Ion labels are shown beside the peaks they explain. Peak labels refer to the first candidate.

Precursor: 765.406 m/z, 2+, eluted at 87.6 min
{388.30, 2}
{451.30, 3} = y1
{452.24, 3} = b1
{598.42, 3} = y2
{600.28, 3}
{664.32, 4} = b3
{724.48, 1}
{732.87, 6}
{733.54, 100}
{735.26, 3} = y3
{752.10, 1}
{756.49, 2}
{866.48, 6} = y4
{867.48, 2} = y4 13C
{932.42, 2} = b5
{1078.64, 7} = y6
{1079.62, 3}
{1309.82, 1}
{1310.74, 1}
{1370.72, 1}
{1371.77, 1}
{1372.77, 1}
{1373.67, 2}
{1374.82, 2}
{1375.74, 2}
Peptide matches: {"[TMTpro]-M[Oxidation]PDMHFK[TMTpro]": "99%"}
PTMs: a TMTpro tag on the N-terminus, oxidation on M1 and a TMTpro tag on K7; Bonds covered: 5 of 6

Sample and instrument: The biological material was derived from Homo sapiens. Sample details: strain: HEK293A; material: cells; extract: streptavidin pulldown of biotinylated proteins; multiplexed conditions: Galphaq(Q209L)-TurboID, Galphaq(wild type)-TurboID, TurboID-CaaX control. Digestion enzyme: trypsin. Instrument: Orbitrap Fusion; fragmentation: CID. Fragments were measured at unit resolution, so match them within 0.5 m/z.